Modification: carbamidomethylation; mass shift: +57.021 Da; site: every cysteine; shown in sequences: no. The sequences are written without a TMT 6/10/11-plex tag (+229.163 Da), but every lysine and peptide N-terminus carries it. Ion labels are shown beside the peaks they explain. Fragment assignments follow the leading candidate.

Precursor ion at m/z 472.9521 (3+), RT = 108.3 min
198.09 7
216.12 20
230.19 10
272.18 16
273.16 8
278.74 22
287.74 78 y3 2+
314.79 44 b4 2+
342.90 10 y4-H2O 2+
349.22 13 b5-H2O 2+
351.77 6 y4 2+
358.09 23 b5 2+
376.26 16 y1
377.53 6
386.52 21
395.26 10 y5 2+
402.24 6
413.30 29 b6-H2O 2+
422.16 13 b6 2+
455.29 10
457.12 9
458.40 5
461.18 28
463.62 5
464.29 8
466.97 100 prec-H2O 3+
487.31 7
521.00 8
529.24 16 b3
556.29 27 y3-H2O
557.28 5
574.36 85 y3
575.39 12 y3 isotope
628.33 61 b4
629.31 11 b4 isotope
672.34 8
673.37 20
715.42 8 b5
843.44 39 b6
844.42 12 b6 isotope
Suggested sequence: DALVSQPTK
Confidence: firm, 99%
Modified residues: only the fixed ones
Elemental formula: C57[13C]8H111N13[15N]2O19
Intensity explained: 73%
Measured neutral mass: 1415.834 Da
Order not fixed by the main ion series: D1-L3, P7-T8

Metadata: The sample was taken from Rattus norvegicus. The sample: strain: Han Wistar (RjHan:WI); time: 12 weeks on diet; diet: CDAA and CSAA animals mixed in one TMT plex. The sample was digested using trypsin. Acquisition details: instrument Orbitrap Fusion Lumos, fragmentation CID. The fragment scans are low resolution (about ±0.5 m/z).